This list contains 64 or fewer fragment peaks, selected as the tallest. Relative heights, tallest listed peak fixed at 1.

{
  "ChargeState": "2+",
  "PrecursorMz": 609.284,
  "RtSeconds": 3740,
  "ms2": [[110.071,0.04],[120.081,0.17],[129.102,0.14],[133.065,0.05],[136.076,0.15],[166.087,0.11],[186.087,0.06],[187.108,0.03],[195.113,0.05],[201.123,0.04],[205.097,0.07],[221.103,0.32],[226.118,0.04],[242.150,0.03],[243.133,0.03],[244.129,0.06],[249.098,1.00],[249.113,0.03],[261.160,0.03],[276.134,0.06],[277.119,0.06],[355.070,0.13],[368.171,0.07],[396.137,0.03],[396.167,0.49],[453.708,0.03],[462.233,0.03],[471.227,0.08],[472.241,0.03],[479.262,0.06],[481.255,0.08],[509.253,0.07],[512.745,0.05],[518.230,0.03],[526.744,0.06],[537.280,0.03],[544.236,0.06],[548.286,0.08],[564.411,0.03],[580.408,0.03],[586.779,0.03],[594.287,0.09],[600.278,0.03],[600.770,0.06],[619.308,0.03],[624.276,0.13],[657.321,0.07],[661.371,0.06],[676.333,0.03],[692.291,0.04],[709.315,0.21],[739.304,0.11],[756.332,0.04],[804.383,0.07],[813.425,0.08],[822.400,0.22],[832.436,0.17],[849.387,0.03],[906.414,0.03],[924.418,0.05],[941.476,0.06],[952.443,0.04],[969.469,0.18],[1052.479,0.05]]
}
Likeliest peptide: (-17.03)-QHFLDDKGQF
Probability correct: 99%
Molecular formula: C56H76N14O17
Monoisotopic mass: 1216.5513 Da
Source protein: Cytochrome P450 2A7 (CYP2A7, P20853)
Residues: 414-423
Measured neutral mass: 1216.553 Da
Ions assigned: 249.098: b2, 396.167: b3, 221.103: a2, 822.400: y7, 709.315: y6, 969.469: y8, 120.081: imm. F, 624.276: b5, 739.304: b6, 166.087: y1, 594.287: y5, 481.255: a4, 509.253: b4, 804.383: y7-H2O, 368.171: a3, 244.129: int(DK), 277.119: y2-NH3, 526.744: b9++, 186.087: int(GQ), 600.770: precursor-NH3++, 479.262: y4, 276.134: y2-H2O, 1052.479: b9, 924.418: b8, 692.291: y6-NH3, 952.443: y8-NH3, 110.071: imm. H, 518.230: b9-NH3++, 261.160: int(FL), 462.233: y4-NH3, 906.414: b8-H2O, 600.278: precursor-H2O++, 472.241: int(LDDK), 453.708: b8-H2O++, 849.387: b7-H2O

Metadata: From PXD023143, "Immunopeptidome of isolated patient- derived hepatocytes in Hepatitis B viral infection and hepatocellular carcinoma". Sample from Homo sapiens. The sample: extract: HLA-I bound peptides (immunoprecipitation). Proteolytic digestion was not part of the sample preparation. The instrument was Orbitrap Fusion Lumos, and the fragmentation method was HCD.